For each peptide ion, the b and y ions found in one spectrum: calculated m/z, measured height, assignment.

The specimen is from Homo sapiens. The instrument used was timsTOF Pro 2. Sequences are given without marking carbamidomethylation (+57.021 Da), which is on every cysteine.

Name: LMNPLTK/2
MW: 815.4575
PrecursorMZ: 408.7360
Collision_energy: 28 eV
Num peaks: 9
245.132 37 b2
248.160 94 y2
359.175 51 b3
361.245 51 y3
456.228 45 b4
458.297 88 y4
572.340 91 y5
670.359 50 b6
703.381 100 y6

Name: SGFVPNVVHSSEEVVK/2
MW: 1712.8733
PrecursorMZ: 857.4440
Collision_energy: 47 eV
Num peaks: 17
292.129 100 b3
345.250 58 y3
391.198 97 b4
474.292 68 y4
603.335 50 y5
690.367 53 y6
701.362 70 b7
777.399 65 y7
800.430 23 b8
914.458 66 y8
937.489 62 b9
1013.526 49 y9
1024.521 63 b10
1112.595 95 y10
1323.690 36 y12
1567.775 42 b15
1569.827 35 y14

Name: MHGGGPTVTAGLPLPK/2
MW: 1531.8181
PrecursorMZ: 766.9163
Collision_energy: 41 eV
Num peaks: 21
244.166 65 y2
269.107 55 b2
357.250 100 y3
383.150 61 b4
440.171 87 b5
454.302 72 y4
537.224 60 b6
567.386 19 y5
624.408 71 y6
695.445 57 y7
737.340 29 b8
796.493 46 y8
838.388 64 b9
895.561 40 y9
909.425 46 b10
966.446 38 b11
1079.530 78 b12
1093.662 57 y11
1150.683 63 y12
1264.726 51 y14
1289.667 54 b14

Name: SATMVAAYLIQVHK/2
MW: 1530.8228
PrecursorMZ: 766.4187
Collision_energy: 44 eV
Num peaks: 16
260.124 66 b3
284.172 75 y2
383.240 7 y3
391.165 67 b4
490.233 69 b5
511.299 84 y4
561.270 21 b6
624.383 63 y5
632.307 42 b7
737.467 81 y6
900.530 28 y7
908.455 100 b9
971.567 61 y8
1042.604 76 y9
1141.673 75 y10
1373.761 22 y12

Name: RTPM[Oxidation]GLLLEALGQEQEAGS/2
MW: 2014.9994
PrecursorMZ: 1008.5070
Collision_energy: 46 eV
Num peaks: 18
491.210 64 y5
502.244 91 b4
620.252 59 y6
672.350 62 b6
748.311 26 y7
785.434 78 b7
805.332 100 y8
898.518 56 b8
918.416 24 y9
989.453 48 y10
1027.560 55 b9
1098.598 21 b10
1118.496 54 y11
1211.682 58 b11
1268.703 49 b12
1344.664 58 y13
1396.762 61 b13
1525.804 9 b14

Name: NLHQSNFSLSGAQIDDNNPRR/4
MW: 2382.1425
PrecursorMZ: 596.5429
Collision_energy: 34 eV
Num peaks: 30
328.683 38 y5^2+
365.193 26 b3
386.196 38 y6^2+
443.710 33 y7^2+
464.717 33 b8^2+
493.252 63 b4
500.252 29 y8^2+
542.316 29 y4
564.281 34 y9^2+
564.775 24 b10^2+
580.284 25 b5
599.800 28 y10^2+
628.311 57 y11^2+
628.805 49 b12^2+
656.359 36 y5
671.827 100 y12^2+
694.327 25 b6
728.369 32 y13^2+
771.386 20 y6
771.885 24 y14^2+
841.395 64 b7
845.419 29 y15^2+
886.413 21 y7
921.424 8 b17^2+
928.427 28 b8
978.446 29 b18^2+
999.497 35 y8
1009.986 24 y18^2+
1078.515 4 y19^2+
1127.555 12 y9

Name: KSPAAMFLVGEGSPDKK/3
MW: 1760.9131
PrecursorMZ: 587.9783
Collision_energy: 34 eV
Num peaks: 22
275.208 44 y2
409.206 42 y8^2+
455.261 40 b5
458.740 44 y9^2+
487.287 40 y4
515.282 36 y10^2+
574.320 37 y5
586.302 43 b6
588.817 100 y11^2+
594.808 42 b12^2+
631.341 62 y6
733.370 56 b7
760.384 33 y7
773.900 34 y15^2+
817.405 67 y8
817.416 47 y16^2+
846.454 44 b8
916.473 84 y9
945.523 25 b9
1002.544 42 b10
1029.557 44 y10
1176.626 28 y11